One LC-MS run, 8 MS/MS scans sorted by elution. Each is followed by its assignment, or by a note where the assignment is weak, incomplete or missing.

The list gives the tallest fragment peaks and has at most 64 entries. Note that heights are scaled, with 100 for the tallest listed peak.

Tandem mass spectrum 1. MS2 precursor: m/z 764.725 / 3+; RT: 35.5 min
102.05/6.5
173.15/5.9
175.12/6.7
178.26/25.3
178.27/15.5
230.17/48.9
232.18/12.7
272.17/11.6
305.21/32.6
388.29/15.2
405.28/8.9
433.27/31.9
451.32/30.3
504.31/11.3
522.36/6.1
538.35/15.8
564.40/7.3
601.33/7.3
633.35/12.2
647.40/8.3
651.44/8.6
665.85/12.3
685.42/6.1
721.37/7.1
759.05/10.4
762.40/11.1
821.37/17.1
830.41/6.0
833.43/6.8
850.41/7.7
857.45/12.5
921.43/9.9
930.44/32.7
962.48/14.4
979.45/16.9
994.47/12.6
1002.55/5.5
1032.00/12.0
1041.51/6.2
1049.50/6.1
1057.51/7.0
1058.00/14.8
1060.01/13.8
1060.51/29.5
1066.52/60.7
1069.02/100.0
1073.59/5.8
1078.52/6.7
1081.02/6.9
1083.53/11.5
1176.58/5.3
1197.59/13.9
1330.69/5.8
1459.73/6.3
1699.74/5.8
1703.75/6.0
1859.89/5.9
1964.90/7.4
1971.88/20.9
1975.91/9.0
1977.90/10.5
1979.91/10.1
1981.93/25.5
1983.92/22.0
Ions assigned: nothing assigned
Hits: unidentified
Neutral mass: 2291.153 Da

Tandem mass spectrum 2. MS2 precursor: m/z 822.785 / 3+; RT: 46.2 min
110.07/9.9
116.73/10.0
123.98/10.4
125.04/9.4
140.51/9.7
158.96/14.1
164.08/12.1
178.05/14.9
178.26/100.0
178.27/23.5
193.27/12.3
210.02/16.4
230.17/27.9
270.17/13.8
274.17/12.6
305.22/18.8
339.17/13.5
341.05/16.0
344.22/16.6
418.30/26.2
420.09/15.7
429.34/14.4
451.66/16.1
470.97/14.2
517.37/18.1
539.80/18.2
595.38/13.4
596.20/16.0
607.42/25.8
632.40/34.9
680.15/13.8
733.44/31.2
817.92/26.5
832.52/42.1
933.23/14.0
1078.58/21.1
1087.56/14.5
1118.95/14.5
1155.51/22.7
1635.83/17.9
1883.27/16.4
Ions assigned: 607.42 y2 | 1078.58 y7 | 539.80 y7++ | 817.92 y13++ | 418.30 b1 | 517.37 b2 | 632.40 b3 | 733.44 b4 | 832.52 b5 | 305.22 tag ion
Hits:
1. (+304.21)-LVN(+0.98)TVPSATAEPGDSDK(+304.21)R: 0.90
Cleavages seen: 7 of 17
Neutral mass: 2465.333 Da

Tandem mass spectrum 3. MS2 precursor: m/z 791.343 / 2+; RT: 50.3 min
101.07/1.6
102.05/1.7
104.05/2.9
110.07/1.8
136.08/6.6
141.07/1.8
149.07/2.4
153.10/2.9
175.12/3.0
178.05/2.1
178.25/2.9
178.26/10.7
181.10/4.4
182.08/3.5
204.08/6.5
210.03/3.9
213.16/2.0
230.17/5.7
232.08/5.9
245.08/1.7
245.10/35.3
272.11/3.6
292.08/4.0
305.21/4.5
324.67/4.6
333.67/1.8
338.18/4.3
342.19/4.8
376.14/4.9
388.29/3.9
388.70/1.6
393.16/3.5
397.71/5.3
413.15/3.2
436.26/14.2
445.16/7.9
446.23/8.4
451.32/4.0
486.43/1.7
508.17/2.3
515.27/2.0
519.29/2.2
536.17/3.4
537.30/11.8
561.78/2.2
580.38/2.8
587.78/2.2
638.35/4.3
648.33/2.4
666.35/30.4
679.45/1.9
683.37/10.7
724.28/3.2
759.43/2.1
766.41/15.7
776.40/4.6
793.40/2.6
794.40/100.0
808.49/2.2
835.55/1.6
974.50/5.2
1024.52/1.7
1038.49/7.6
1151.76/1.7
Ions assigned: 182.08 y1 | 413.15 y3 | 436.26 b1 | 537.30 b2 | 666.35 b3 | 794.40 b4 | 1038.49 b6 | 724.28 y6-CH4SO | 519.29 b2-H2O | 648.33 b3-H2O | 776.40 b4-H2O | 974.50 b6-CH4SO | 638.35 a3 | 766.41 a4 | 204.08 int C(+57.02)A-CO | 232.08 int C(+57.02)A | 245.10 int PM(+15.99) | 292.08 int MC(+57.02) | 376.14 int PM(+15.99)M | 536.17 int PM(+15.99)MC(+57.02) | 101.07 imm(Q) | 102.05 imm(E) | 104.05 imm(M) | 136.08 imm(Y) | 305.21 tag ion
Hits:
1. (+304.21)-MTEQPM(+15.99)MC(+57.02)AY: 0.95
Cleavages seen: 7 of 9
Neutral mass: 1580.671 Da
Peptide ends: one end was not made by the enzyme

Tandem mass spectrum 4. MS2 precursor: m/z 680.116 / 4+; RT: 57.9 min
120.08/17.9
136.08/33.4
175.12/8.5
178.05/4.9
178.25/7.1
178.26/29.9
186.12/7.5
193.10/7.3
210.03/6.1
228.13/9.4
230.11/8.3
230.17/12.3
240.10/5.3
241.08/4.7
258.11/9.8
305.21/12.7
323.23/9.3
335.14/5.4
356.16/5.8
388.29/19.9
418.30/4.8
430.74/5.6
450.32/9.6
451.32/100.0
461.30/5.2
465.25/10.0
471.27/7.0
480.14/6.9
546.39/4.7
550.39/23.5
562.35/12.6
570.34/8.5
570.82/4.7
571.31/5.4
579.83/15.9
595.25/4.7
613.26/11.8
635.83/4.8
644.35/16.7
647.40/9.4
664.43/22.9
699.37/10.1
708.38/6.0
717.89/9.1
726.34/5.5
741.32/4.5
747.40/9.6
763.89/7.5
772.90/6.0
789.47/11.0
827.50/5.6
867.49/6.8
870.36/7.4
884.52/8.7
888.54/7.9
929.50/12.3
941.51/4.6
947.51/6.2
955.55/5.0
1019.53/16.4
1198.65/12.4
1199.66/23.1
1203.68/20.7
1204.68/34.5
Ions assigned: 451.32 y1 | 550.39 y2 | 664.43 y3 | 827.50 y4 | 884.52 y5 | 955.55 y6 | 258.11 b2 | 613.26 b6 | 741.32 b7 | 870.36 b8 | 708.38 b10++ | 772.90 b11++ | 647.40 y3-NH3 | 867.49 y5-NH3 | 240.10 b2-H2O | 241.08 b2-NH3 | 595.25 b6-H2O | 699.37 b10-H2O++ | 763.89 b11-H2O++ | 230.11 a2 | 335.14 int GYN | 356.16 int PGSN | 546.39 int IK(+304.21) | 562.35 int K(+304.21)E | 120.08 imm(F) | 136.08 imm(Y) | 305.21 tag ion
Hits:
1. QEPGSNQEIK(+304.21)EFAAGYNVK(+304.21): 0.99
Cleavages seen: 12 of 18
Neutral mass: 2716.435 Da

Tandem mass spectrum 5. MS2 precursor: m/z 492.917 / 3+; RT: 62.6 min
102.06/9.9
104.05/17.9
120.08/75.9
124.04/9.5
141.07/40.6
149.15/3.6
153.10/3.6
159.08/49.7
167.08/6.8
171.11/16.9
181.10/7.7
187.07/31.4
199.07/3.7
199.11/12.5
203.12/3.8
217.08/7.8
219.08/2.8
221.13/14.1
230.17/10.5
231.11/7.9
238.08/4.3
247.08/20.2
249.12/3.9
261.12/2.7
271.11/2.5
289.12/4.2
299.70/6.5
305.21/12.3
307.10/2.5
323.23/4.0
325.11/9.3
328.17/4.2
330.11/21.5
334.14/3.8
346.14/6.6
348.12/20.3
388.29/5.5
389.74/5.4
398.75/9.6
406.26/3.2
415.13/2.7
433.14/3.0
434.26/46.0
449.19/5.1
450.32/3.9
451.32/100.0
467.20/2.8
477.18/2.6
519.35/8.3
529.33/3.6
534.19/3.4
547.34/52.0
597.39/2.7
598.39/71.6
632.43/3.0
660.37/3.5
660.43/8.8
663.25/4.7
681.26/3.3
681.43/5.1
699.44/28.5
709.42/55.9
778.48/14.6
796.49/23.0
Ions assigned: 451.32 y1 | 598.39 y2 | 299.70 y2++ | 699.44 y3 | 796.49 y4 | 398.75 y4++ | 187.07 b2 | 433.14 b4 | 534.19 b5 | 681.26 b6 | 681.43 y3-H2O | 778.48 y4-H2O | 389.74 y4-H2O++ | 415.13 b4-H2O | 663.25 b6-H2O | 159.08 a2 | 171.11 int PT-CO | 181.10 int PT-H2O | 199.07 int DT-H2O | 199.11 int PT | 217.08 int DT | 219.08 int MD-CO | 221.13 int TF-CO | 231.11 int TF-H2O | 247.08 int MD | 249.12 int TF | 330.11 int MDT-H2O | 348.12 int MDT | 102.06 imm(E) | 104.05 imm(M) | 120.08 imm(F) | 305.21 tag ion
Hits:
1. GEMDTFPTFK(+304.21): 0.99
Cleavages seen: 7 of 9
Neutral mass: 1475.729 Da

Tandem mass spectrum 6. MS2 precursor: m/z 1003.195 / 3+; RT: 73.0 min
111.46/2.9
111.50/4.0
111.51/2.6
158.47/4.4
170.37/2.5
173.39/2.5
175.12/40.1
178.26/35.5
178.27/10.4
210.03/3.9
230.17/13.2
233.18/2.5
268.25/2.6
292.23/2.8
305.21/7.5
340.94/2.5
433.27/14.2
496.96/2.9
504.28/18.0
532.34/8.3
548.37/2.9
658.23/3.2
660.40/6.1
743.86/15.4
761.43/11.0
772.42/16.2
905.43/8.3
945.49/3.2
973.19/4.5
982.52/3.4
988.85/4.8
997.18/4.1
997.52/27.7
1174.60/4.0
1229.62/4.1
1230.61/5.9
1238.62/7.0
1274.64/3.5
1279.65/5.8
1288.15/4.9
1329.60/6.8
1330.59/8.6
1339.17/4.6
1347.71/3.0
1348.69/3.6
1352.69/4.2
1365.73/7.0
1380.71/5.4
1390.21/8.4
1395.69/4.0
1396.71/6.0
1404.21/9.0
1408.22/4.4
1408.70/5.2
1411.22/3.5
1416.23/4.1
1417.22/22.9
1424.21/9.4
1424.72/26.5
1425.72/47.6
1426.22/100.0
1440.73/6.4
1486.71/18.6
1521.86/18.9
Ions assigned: 175.12 y1 | 504.28 y4 | 905.43 y8 | 1521.86 y11 | 761.43 y11++ | 1174.60 y18++ | 1238.62 y19++ | 1288.15 y20++ | 433.27 b1 | 532.34 b2 | 660.40 b3 | 1486.71 b10 | 1417.22 b20++ | 1229.62 y19-H2O++ | 1279.65 y20-NH3++ | 1408.22 b20-H2O++ | 997.18 precursor-H2O+++ | 997.52 precursor-NH3+++ | 305.21 tag ion
Hits:
1. (+304.21)-QVQSLTC(+57.02)EVDALK(+304.21)GTNESLER with a sodium ion in place of a proton (+21.982 Da); the site is not settled: 0.40
2. something else: 0.60
Neutral mass: 3006.563 Da

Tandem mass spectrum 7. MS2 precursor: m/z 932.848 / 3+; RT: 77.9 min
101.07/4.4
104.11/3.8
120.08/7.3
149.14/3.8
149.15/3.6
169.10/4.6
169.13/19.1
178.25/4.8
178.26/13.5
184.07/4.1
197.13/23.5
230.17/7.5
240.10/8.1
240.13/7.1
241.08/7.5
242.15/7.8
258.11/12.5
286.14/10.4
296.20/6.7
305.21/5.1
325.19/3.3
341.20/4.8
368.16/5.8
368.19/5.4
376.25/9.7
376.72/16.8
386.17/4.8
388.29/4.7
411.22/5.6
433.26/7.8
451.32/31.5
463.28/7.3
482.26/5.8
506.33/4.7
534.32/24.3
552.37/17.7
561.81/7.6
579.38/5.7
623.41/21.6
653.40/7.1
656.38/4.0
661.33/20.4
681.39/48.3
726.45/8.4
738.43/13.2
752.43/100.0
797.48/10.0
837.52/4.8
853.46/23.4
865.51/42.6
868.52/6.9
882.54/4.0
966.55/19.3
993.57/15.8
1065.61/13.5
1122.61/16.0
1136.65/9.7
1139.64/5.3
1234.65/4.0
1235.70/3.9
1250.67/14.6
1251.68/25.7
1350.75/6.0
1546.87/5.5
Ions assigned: 451.32 y1 | 552.37 y2 | 623.41 y3 | 738.43 y4 | 853.46 y5 | 966.55 y6 | 1065.61 y7 | 1136.65 y8 | 1251.68 y9 | 1350.75 y10 | 1546.87 y12 | 376.25 b1 | 463.28 b2 | 534.32 b3 | 681.39 b4 | 752.43 b5 | 865.51 b6 | 993.57 b7 | 1122.61 b8 | 1250.67 b9 | 1234.65 y9-NH3 | 506.33 a3 | 653.40 a4 | 837.52 a6 | 169.13 int PV-CO | 197.13 int PV | 240.10 int QE-H2O | 242.15 int LQ | 258.11 int QE | 286.14 int VN(+0.98)A | 296.20 int PVV | 325.19 int QPV | 368.16 int QEQ-H2O | 386.17 int QEQ | 411.22 int PVVN(+0.98) | 482.26 int PVVN(+0.98)A | 101.07 imm(Q) | 120.08 imm(F) | 305.21 tag ion
Hits:
1. (+304.21)-ASAFALQEQPVVN(+0.98)AVIDDATK(+304.21): 0.99
Cleavages seen: 19 of 20
Neutral mass: 2795.522 Da

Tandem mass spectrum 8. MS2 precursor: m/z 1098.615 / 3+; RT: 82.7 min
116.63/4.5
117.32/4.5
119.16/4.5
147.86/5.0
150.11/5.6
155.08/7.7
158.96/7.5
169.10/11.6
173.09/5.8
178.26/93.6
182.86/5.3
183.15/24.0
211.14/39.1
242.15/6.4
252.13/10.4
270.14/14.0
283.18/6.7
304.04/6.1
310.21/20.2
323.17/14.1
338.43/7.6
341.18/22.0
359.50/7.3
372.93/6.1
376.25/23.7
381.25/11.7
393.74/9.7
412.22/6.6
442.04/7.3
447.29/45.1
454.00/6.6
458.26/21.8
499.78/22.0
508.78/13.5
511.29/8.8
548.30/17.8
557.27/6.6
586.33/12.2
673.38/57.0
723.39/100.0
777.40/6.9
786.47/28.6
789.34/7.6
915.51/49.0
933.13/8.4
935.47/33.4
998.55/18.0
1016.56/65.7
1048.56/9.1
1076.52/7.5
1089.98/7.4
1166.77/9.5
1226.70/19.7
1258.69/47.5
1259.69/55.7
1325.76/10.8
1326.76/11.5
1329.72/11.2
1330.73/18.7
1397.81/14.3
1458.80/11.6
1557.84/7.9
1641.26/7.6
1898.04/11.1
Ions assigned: 586.33 y6 | 723.39 y7 | 935.47 y9 | 1048.56 y10 | 1258.69 y12 | 1329.72 y13 | 376.25 b1 | 447.29 b2 | 673.38 b4 | 786.47 b5 | 915.51 b6 | 1016.56 b7 | 1226.70 b9 | 1325.76 b10 | 998.55 b7-H2O | 155.08 int AT-H2O | 169.10 int AP | 173.09 int AT | 183.15 int PL-CO | 211.14 int PL | 252.13 int PAT-H2O | 270.14 int PAT | 310.21 int PLV | 341.18 int APAT | 381.25 int PLVA | 412.22 int PATAA | 1259.69 y12 isotope | 1326.76 b10 isotope | 1330.73 y13 isotope
Hits:
1. (+304.21)-AAPELETPLVAPATAVQAPLLPDHPATAAR at M+1: 0.75
2. (+304.21)-AAPELETPLVAPATAVQ(+0.98)APLLPDHPATAAR: 0.10
Deamidation and a 13C precursor both add about 1 Da.
Neutral mass: 3292.823 Da (M+1 peak)

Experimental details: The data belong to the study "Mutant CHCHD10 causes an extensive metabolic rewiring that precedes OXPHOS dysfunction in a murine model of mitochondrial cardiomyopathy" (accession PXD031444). Origin (species): Mus musculus. Sample details: material: heart. The proteins underwent trypsin digestion. The spectra come from Orbitrap Fusion Lumos, and fragmentation was by HCD.